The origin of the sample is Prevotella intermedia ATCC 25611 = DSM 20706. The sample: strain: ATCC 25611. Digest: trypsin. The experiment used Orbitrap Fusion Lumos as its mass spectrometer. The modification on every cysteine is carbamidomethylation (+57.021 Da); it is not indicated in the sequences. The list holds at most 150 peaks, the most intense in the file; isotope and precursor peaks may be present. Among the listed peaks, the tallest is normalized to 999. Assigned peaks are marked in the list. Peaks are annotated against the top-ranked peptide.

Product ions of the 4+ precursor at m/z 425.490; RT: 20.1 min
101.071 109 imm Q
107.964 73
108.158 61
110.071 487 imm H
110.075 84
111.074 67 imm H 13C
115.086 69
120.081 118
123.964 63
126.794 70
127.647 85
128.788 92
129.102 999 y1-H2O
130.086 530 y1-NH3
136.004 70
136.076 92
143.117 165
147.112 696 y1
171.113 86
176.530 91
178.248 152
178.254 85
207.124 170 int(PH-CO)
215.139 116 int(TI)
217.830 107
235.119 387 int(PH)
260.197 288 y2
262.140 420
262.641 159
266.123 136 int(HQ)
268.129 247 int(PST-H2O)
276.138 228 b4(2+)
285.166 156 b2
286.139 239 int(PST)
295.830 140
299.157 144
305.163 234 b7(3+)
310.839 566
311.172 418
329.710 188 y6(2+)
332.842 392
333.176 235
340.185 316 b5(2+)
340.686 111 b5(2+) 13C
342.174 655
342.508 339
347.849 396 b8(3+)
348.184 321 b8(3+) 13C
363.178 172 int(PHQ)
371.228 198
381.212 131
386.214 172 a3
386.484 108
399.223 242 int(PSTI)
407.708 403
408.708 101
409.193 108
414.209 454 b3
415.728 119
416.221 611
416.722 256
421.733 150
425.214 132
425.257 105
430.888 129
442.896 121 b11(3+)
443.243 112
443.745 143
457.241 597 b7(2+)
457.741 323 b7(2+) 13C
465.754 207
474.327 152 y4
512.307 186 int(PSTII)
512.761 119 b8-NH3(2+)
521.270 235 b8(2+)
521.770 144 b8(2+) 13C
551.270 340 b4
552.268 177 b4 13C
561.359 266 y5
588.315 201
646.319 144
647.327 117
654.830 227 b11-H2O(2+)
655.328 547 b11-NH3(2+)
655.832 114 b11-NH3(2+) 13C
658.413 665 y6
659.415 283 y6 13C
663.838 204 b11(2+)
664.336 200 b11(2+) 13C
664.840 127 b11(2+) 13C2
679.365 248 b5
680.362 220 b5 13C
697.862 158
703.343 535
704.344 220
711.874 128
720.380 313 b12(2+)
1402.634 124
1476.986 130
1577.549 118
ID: RQEHKPHQPSTIIK, probability 0.99
Modified residues: none
Chemical formula: C74H123N25O21
Intensity explained: 57%
Observed mass: 1697.931 Da